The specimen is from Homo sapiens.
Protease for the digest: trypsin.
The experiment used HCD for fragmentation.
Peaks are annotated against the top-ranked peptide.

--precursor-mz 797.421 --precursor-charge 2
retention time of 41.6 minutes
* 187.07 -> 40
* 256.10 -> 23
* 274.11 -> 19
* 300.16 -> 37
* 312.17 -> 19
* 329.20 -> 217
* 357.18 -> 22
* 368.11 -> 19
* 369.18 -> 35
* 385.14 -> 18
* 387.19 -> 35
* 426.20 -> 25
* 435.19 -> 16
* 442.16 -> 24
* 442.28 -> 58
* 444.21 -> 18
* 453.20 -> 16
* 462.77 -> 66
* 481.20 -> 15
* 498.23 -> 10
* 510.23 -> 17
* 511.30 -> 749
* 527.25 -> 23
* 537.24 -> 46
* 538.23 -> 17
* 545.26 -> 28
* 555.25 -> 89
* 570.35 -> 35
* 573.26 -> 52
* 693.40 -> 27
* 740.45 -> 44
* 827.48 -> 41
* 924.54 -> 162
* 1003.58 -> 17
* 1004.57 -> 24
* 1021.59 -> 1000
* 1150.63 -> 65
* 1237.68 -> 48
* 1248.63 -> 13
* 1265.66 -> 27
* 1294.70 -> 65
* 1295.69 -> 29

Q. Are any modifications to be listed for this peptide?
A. The answer is no.

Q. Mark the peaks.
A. [(329.20, "y3"), (442.28, "y4"), (570.35, "y5"), (740.45, "y7"), (827.48, "y8"), (924.54, "y9"), (462.77, "y9 2+"), (1021.59, "y10"), (511.30, "y10 2+"), (1150.63, "y11"), (1237.68, "y12"), (1294.70, "y13"), (187.07, "b2"), (300.16, "b3"), (357.18, "b4"), (444.21, "b5"), (573.26, "b6"), (1265.66, "b13"), (312.17, "y3-NH3"), (1003.58, "y10-H2O"), (1004.57, "y10-NH3"), (426.20, "b5-H2O"), (555.25, "b6-H2O"), (1248.63, "b13-NH3"), (545.26, "a6"), (256.10, "GSE-H2O internal"), (274.11, "GSE internal"), (387.19, "ELGS internal")]

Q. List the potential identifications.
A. {"GELGSEPPSGLQLPGR": "99%"}

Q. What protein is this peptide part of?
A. Testis-specific protein 10-interacting protein (TSGA10IP, Q3SY00), residues 188 to 203.

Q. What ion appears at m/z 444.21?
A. The signal at m/z 444.21 corresponds to b5, namely the first 5 residues (GELGS), charge 1+.

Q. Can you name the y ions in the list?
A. y3, y4, y5, y7, y8, y9, y10, y11, y12 and y13.